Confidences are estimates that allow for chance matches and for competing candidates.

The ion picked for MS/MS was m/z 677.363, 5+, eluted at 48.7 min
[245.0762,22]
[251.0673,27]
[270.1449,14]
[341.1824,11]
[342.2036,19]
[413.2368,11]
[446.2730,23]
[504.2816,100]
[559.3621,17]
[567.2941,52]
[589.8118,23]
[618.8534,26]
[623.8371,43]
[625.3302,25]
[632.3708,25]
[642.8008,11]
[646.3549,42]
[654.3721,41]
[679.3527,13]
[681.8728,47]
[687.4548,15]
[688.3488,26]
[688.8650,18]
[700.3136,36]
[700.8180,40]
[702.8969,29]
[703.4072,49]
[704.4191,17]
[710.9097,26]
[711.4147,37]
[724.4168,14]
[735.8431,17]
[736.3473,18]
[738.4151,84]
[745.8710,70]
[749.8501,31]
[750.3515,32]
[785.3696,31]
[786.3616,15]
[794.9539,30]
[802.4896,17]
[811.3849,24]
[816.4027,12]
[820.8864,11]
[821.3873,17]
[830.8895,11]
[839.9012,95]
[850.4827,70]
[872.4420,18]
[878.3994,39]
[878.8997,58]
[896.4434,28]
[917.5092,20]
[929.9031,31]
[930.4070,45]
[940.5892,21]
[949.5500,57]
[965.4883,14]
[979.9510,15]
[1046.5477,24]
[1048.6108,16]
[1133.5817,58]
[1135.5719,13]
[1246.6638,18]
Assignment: ILQDHKSLQDIIAILGMDELSEDDKLTVAR picked at isotope +3
Match probability: 99%
Not ruled out: none
Cleavages seen: 15 of 29
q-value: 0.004
Order not shown by the fragments: I1-D10, D18-E19, T27-R30
Ions assigned: 342.2036 internal DII, 413.2368 internal DIIA, 446.2730 y4, 559.3621 y5, 567.2941 y10(2+), 589.8118 b10(2+), 623.8371 y11(2+), 646.3549 b11(2+), 679.3527 y12-H2O(2+), 687.4548 y6, 702.8969 b12(2+), 738.4151 b13(2+), 745.8710 y13(2+), 794.9539 b14(2+), 811.3849 y14(2+), 830.8895 y15-H2O(2+), 839.9012 y15(2+), 896.4434 y16(2+), 917.5092 y8, 1046.5477 y9, 1133.5817 y10, 1246.6638 y11

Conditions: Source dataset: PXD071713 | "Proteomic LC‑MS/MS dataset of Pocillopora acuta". Sampled organism(s): Pocillopora acuta. Conditions of this sample: material: whole larvae (pool of 10); time: planula larva. The protease here was trypsin. Peptides were fragmented with HCD and the spectra were recorded on Q Exactive HF.